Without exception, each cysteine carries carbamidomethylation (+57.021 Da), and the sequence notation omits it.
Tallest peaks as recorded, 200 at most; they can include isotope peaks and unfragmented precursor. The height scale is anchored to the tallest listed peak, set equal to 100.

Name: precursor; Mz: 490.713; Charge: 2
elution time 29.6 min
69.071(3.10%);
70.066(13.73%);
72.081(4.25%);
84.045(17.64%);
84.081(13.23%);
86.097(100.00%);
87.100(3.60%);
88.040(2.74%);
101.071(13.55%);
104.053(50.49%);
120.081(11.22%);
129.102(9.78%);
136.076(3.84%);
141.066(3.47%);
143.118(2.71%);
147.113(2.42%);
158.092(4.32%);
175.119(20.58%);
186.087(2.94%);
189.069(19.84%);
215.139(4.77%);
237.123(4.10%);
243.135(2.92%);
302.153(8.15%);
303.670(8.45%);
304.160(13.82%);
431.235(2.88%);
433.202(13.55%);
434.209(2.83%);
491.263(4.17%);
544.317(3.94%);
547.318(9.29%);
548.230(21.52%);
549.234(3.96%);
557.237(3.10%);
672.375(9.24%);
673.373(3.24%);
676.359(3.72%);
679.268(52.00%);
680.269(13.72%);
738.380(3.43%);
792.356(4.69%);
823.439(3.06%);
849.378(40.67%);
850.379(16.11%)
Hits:
1) MGIMDEER (99%)
Modifications: none
Elemental formula: C38H65N11O15S2
Monoisotopic mass: 979.4103 Da
Share of listed intensity explained: 66%
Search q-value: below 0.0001
Annotation: 84.045 imm. E-H2O; 86.097 imm. L/I; 87.100 imm. L/I isotope; 88.040 imm. D; 104.053 imm. M; 158.092 y1-NH3; 175.119 y1; 189.069 b2; 302.153 b3; 304.160 y2; 679.268 y5; 680.269 y5 isotope; 792.356 y6; 849.378 y7; 850.379 y7 isotope

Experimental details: Sample from Burkholderia sp. H5.7(2011). The sample: strain: SRS-46; genome: SAMN08567954; material: cells; treatment: untreated (no uranium); dose: 0 µM uranium; time: 1 day; medium: 4 M medium with 0.04% yeast extract. Protein digestion was performed with trypsin. The peptides were measured on Q Exactive.